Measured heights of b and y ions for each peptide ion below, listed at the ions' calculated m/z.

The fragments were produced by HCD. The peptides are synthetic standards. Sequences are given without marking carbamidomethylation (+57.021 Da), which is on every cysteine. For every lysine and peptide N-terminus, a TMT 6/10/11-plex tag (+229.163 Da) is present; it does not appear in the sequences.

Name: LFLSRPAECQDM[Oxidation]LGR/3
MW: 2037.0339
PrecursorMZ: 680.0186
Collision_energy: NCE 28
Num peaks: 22
175.1190 44 y1
232.1404 9 y2
343.2543 28 b1
345.2245 9 y3
423.7736 40 b5++
490.3227 23 b2
492.2599 17 y4
507.8185 4 b7++
572.3398 18 b8++
596.7579 3 y10++
603.4067 21 b3
652.3552 9 b9++
690.4388 14 b4
716.3845 9 b10++
718.3245 3 y12++
735.3454 3 y6
773.8979 100 b11++
847.4156 8 b12++
848.4007 8 y14++
903.9576 3 b13++
932.4684 8 b14++
1192.5085 7 y10

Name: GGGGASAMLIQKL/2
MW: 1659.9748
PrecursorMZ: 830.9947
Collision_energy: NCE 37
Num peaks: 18
287.1917 23 b1
344.2131 15 b2
401.2346 15 b3
458.2561 13 b4
489.3598 57 y2
529.2932 26 b5
616.3252 30 b6
617.4184 74 y3
687.3623 73 b7
730.5024 50 y4
765.4473 79 b12++
818.4028 93 b8
843.5865 30 y5
931.4869 100 b9
974.6270 15 y6
1044.5709 52 b10
1132.6962 11 y8
1172.6295 25 b11

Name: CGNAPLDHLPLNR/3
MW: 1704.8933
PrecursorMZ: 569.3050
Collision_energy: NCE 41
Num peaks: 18
175.1190 20 y1
289.1619 4 y2
390.2009 11 b1
402.2459 6 y3
447.2223 7 b2
499.2987 100 y4
547.7662 6 b8++
561.2653 76 b3
604.3082 35 b9++
612.3828 29 y5
632.3024 85 b4
729.3551 5 b5
749.4417 30 y6
842.4392 11 b6
864.4686 12 y7
957.4661 69 b7
977.5527 8 y8
1074.6055 5 y9